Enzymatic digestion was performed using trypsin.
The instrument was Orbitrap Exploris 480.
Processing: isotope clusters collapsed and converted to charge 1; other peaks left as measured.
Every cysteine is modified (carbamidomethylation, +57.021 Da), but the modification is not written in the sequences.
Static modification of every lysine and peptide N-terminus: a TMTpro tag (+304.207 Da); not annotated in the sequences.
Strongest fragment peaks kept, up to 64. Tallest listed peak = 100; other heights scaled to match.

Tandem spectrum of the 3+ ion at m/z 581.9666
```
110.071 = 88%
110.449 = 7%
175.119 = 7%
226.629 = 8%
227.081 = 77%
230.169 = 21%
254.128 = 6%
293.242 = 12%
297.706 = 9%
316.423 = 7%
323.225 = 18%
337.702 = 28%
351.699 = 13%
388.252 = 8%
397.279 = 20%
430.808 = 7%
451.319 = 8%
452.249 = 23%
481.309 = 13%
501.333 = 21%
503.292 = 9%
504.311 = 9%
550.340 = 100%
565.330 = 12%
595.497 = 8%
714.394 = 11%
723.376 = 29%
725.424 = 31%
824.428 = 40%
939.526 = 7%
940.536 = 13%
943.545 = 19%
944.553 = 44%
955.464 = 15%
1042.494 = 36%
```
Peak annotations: {"y1": 175.119, "y5": 503.292, "y7": 723.376, "y8": 824.428, "y9": 955.464, "y10": 1042.494, "b1": 452.249, "b2": 565.330, "b3++": 351.699, "b2-CH4SO": 501.333, "b4-CH4SO": 725.424, "imm H": 110.071}
Candidate peptides:
1) M(ox)IHSMTGYGVATR, confident, 99%
Calculated mass: 1742.8769 Da
Precursor mass error: +0.6 ppm
Matched intensity: 41%
Bond coverage: 8 of 12
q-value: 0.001
Stretches of unproven order: G7-Y8, G9-T12